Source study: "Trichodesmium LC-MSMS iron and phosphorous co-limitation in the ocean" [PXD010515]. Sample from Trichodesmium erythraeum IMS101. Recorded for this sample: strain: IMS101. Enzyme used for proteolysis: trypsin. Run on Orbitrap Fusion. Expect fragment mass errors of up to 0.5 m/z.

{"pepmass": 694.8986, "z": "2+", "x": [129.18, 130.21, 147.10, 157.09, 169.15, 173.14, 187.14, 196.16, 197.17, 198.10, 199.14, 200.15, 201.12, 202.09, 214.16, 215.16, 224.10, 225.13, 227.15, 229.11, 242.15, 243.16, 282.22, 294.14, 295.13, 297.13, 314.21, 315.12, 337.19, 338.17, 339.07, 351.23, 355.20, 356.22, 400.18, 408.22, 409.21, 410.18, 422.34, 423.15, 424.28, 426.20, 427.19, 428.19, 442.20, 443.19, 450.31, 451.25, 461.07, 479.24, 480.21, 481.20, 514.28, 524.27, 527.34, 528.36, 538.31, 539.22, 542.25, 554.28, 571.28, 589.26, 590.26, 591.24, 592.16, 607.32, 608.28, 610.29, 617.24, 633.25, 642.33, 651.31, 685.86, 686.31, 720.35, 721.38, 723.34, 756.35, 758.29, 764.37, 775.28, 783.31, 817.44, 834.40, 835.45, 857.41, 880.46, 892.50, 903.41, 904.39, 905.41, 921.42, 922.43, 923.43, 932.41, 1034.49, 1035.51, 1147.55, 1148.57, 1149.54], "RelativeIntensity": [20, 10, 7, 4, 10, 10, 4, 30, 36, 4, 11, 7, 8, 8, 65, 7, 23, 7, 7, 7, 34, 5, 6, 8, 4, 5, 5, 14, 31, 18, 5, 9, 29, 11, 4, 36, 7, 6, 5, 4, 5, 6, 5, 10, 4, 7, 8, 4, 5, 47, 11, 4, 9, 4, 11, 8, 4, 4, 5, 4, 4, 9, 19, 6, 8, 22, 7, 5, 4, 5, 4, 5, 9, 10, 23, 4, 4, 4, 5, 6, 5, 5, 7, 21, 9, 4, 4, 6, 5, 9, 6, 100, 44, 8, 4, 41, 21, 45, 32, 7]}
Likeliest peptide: QILISNLQAGGFK
Confidence: 0.99
Modifications: none; Chemical formula: C63H105N17O18; Calculated mass: 1387.7823 Da; Mass error: +0.2 ppm; Share of listed intensity explained: 63%; Bond coverage: 11 of 12; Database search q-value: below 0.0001; Organism: Trichodesmium erythraeum; Stretches of unproven order: Q1-I2
Fragment ions:
921.42 y9
214.16 a2
479.24 y5
1147.55 y11
922.43 y9 iso1
1034.49 y10
408.22 y4
242.15 b2
1148.57 y11 iso1
337.19 b3-18
355.20 b3
720.35 y7
224.10 b2-18
607.32 y6
1035.51 y10 iso1
834.40 y8
590.26 y6-17
527.34 a5
480.21 y5 iso1
351.23 y3
904.39 y9-17
589.26 y6-18
835.45 y8 iso1
685.86 parent-18(2+)
294.14 y2
450.31 b4-18
409.21 y4 iso1
147.10 y1
608.28 y6 iso1
817.44 y8-17
892.50 b8-18
591.24 y6-17 iso1
764.37 b7-18
905.41 y9-17 iso1
903.41 y9-18
651.31 b6-18
721.38 y7 iso1
538.31 b5-17